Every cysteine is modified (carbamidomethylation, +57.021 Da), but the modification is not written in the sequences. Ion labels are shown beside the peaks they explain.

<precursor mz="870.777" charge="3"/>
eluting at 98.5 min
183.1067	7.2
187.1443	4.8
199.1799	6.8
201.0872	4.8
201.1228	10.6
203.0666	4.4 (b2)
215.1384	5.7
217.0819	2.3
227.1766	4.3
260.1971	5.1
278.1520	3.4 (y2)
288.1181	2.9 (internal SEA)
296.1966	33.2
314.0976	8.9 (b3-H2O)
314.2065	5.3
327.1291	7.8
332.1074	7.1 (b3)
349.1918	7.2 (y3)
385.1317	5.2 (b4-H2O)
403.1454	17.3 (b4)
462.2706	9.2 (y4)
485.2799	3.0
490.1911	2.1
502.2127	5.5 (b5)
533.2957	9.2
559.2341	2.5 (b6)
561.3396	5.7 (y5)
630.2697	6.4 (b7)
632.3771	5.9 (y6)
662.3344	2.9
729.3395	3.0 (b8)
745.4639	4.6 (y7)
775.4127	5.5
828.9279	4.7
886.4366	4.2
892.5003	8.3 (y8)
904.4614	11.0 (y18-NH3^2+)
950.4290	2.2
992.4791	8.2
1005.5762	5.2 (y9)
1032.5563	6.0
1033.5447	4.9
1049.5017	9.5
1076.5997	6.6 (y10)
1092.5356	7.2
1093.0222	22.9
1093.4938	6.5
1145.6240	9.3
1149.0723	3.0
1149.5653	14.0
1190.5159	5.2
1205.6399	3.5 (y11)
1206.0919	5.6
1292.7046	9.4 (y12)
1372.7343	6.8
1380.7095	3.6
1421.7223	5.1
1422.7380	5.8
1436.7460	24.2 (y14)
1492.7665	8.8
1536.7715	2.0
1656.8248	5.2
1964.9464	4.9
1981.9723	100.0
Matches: {"DSEAVGAVGTSTVGSSEAIM(ox)LAVLAMK": "90%"}
Mods: oxidation on M20 | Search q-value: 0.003 | Protein: Glutamate decarboxylase (SMACR_12755, A0A8S8ZNC3) | Protein positions: 140-166 | Taxon: Sordaria macrospora
Likely co-fragmented peptide: VTILSDPNDYAEFLKELESGEIK, charge 3, m/z 870.78; its peaks: 201.1228 is b2 | 260.1971 is y2 | 314.2065 is b3 | 662.3344 is y6 | 775.4127 is y7 | 1032.5563 is y9 | 1981.9723 is y17

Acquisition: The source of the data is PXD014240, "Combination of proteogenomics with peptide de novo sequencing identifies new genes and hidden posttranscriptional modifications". The sample was sourced from Sordaria macrospora. Recorded for this sample: strain: R19027 (wild type); genotype: wild type; genome: PRJNA391581; material: mycelium; time: 7 days; medium: BMM liquid medium; method: trypsin digestion, pH 8. Digestion enzyme: trypsin.